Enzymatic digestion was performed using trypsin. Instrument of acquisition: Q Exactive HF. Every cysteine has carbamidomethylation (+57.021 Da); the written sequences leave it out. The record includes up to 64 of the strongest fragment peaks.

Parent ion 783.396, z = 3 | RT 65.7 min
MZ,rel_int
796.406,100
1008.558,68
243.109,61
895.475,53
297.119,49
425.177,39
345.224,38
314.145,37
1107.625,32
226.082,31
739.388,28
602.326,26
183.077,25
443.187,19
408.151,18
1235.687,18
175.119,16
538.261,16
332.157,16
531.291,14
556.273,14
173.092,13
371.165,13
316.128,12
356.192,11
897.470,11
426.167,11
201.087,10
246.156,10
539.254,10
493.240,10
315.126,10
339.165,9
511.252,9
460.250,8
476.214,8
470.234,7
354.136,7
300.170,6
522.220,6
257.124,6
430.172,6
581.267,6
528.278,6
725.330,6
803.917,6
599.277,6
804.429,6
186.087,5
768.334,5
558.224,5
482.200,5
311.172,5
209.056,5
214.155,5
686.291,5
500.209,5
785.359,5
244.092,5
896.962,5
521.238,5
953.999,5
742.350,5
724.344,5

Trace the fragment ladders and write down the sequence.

Converting the precursor at m/z 783.396 (3+) to neutral mass gives 2347.166 Da.

y ladder from the C-terminus, baseline water + proton = 19.018:
y1 175.119: +156.101 = R
y2 246.156: +71.037 = A
y3 345.224: +99.068 = V
y4 460.250: +115.026 = D
y5 531.291: +71.041 = A
y6 602.326: +71.035 = A
y7 739.388: +137.062 = H
y8 796.406: +57.018 = G
y9 895.475: +99.069 = V
y10 1008.558: +113.083 = L/I
y11 1107.625: +99.067 = V
y12 1235.687: +128.062 = Q
Mass difference, last y ion to MH+: 1112.49 = an unresolved gap

The b ions, taken from the N-terminus, build up from a proton (1.007):
b2 201.087: +200.080 = a mass that would fit A + E
b3 315.126: +114.039 = N
b4 443.187: +128.061 = Q
b5 556.273: +113.086 = L/I
b6 742.350: +186.077 = W

Across the two ladders, b 742.350 to the complement of y 1235.687: 371.14 = an unresolved gap

That gives [gap 200.080]NQLW[gap 371.14]QVLVGHAADVAR; these steps do not settle the rest. Each L may be isoleucine.

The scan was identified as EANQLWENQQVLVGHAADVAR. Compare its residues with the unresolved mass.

200.080 Da is EA, whose residues add up to 200.080.
371.14 Da is ENQ, whose residues add up to 371.144.
The whole peptide comes to 2347.167 Da, against 2347.166 measured.

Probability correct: 99%
Annotated peaks: y1 = 175.119, y2 = 246.156, y3 = 345.224, y4 = 460.250, y5 = 531.291, y6 = 602.326, y7 = 739.388, y8 = 796.406, y9 = 895.475, y10 = 1008.558, y11 = 1107.625, y12 = 1235.687, y15 2+ = 803.917, y16 2+ = 896.962, b2 = 201.087, b3 = 315.126, b4 = 443.187, b5 = 556.273, b6 = 742.350, b2-H2O = 183.077, b3-H2O = 297.119, b4-H2O = 425.177, b4-NH3 = 426.167, b5-H2O = 538.261, b5-NH3 = 539.254, b6-H2O = 724.344, b6-NH3 = 725.330, a2 = 173.092, a5 = 528.278, int. AN = 186.087, int. EN-H2O = 226.082, int. NQ = 243.109, int. EN = 244.092, int. QQ = 257.124, int. LW = 300.170, int. ANQ = 314.145, int. WE = 316.128, int. NQL = 356.192, int. NQQ = 371.165, int. WEN = 430.172, int. NQQV = 470.234, int. ENQQ = 500.209